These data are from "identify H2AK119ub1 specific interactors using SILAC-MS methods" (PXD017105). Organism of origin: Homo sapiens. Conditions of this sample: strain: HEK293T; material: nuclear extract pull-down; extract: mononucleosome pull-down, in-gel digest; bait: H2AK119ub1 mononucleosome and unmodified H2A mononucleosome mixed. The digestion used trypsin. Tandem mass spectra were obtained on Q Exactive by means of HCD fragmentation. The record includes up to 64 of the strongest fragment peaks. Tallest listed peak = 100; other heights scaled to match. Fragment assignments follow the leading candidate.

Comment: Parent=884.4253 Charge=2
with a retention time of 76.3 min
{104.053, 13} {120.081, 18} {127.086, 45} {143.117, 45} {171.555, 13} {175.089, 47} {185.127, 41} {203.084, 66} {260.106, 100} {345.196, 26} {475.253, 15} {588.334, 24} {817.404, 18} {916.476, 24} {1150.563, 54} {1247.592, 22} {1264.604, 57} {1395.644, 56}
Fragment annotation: y1 at 185.13, y7 at 916.48, y9 at 1150.56, y10 at 1264.60, y11 at 1395.64, b2 at 203.08, b3 at 260.11, y10-NH3 at 1247.59, a2 at 175.09, M immonium at 104.05, F immonium at 120.08
Likeliest peptide: AMGIMNSFLNDIFER[+10.0083]
P(correct): 0.99
Molecular formula: C71[13C]6H120N16[15N]4O23S2 | Calculated mass: 1766.8359 Da | Mass error: +0.1 ppm | Backbone bonds with an ion: 7 of 14 | Order not fixed by the main ion series: A1-M2, S7-F8, L9-E14